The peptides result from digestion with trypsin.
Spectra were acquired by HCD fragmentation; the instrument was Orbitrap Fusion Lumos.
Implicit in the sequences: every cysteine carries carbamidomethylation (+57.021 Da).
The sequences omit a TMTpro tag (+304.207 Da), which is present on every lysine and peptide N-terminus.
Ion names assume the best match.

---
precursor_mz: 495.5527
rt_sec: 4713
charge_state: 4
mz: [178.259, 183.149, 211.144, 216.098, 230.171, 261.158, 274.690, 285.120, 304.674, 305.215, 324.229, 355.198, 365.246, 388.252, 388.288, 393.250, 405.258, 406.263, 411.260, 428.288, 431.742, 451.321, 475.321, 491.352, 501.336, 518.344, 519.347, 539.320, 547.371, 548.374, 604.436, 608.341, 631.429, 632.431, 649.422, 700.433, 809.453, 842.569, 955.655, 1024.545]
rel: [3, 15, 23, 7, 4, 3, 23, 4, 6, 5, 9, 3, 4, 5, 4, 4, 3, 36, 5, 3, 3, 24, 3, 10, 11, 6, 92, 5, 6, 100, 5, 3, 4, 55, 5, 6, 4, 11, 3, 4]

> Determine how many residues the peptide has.
Length: 12 residues.

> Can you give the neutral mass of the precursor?
1978.182 Da, which is the difference m/z − 1.00728 multiplied by 4.

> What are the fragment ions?
  451.321 y1 +K
  548.374 y2 +P
  274.690 y2 2+
  649.422 y3 +T
  809.453 y4 +C
  1024.545 y6 +SQ
  406.263 b1 +T
  519.347 b2 +I
  632.431 b3 +I
  842.569 b5 +PL
  955.655 b6 +I
  501.336 b2-H2O
  491.352 a2
  604.436 a3
  183.149 internal-IP-CO
  211.144 internal-IP
  216.098 internal-SQ
  324.229 internal-IIP
  411.260 internal-PLIS
  539.320 internal-PLISQ
  305.215 tag ion

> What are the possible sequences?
{"TIIPLISQCTPK": 0.99}

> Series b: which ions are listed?
b1, b2, b3, b5 and b6.

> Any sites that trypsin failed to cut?
It has none.